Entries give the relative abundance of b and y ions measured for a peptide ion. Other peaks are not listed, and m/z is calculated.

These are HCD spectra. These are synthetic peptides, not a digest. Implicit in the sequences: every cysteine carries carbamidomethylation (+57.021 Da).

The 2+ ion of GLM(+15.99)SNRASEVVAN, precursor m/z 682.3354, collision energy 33
133.061 100 y1+
171.113 25 b2+
204.098 93 y2+
303.166 15 y3+
318.148 8 b3+
373.684 3 b7++
402.235 2 y4+
405.180 1 b4+
417.200 5 b8++
481.722 48 b9++
531.256 42 b10++
580.790 4 b11++
616.309 1 b12++
675.324 8 b6+
746.361 8 b7+
833.393 7 b8+
845.448 2 y8+
959.490 1 y9+
962.436 95 b9+
1046.522 6 y10+
1061.504 98 b10+
1160.573 48 b11+
1193.558 1 y11+
1231.610 12 b12+

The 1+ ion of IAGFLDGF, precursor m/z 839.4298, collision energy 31
166.086 16 y1+
185.128 38 b2+
223.108 30 y2+
242.150 85 b3+
338.135 18 y3+
389.218 100 b4+
451.219 17 y4+

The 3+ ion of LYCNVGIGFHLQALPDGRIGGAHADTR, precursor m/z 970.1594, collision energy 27
175.119 14 y1+
276.167 91 y2+
277.155 14 b2+
437.185 18 b3+
555.792 41 y11++
650.297 14 b5+
661.832 32 y13++
707.318 9 b6+
718.374 5 y14++
753.892 9 y15++
817.922 9 y16++
820.402 5 b7+
874.464 14 y17++
942.993 23 y18++
1016.527 9 y19++
1045.038 64 y20++
1101.580 18 y21++
1130.091 100 y22++
1179.625 18 y23++
1236.646 14 y24++
1316.662 18 y25++
1317.156 36 b25++
1586.815 5 b14+

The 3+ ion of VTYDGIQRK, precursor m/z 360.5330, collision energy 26
147.113 6 y1+
201.123 15 b2+
272.682 1 y4++
301.193 31 y5++
303.214 7 y2+
358.706 29 y6++
431.272 32 y3+
440.238 62 y7++
490.762 75 y8++
544.357 8 y4+
601.378 69 y5+
716.405 100 y6+
879.468 5 y7+

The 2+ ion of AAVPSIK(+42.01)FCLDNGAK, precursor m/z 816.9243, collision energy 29
143.081 5 b2+
147.113 3 y1+
218.150 1 y2+
242.150 6 b3+
275.171 2 y3+
389.214 8 y4+
504.241 5 y5+
547.769 4 y9++
604.311 5 y10++
617.325 4 y6+
696.353 100 y12++
745.887 7 y13++
777.356 14 y7+
924.424 30 y8+
1094.530 25 y9+
1207.614 6 y10+
1294.646 9 y11+
1391.699 29 y12+

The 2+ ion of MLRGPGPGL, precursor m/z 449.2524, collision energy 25
132.102 17 y1+
245.132 11 b2+
286.176 41 y3+
343.198 3 y4+
355.194 20 b7++
383.705 42 b8++
401.233 12 b3+
440.250 44 y5+
458.254 9 b4+
497.272 10 y6+
555.307 5 b5+
612.329 100 b6+
653.373 76 y7+

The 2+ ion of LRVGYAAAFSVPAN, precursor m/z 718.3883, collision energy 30
133.061 8 y1+
204.098 9 y2+
301.151 100 y3+
400.219 3 y4+
401.732 2 b8++
518.782 2 b10++
568.317 1 b11++
660.383 2 b6+
731.420 5 b7+
802.457 8 b8+
949.525 4 b9+
1036.557 8 b10+
1135.626 66 b11+
1303.716 3 b13+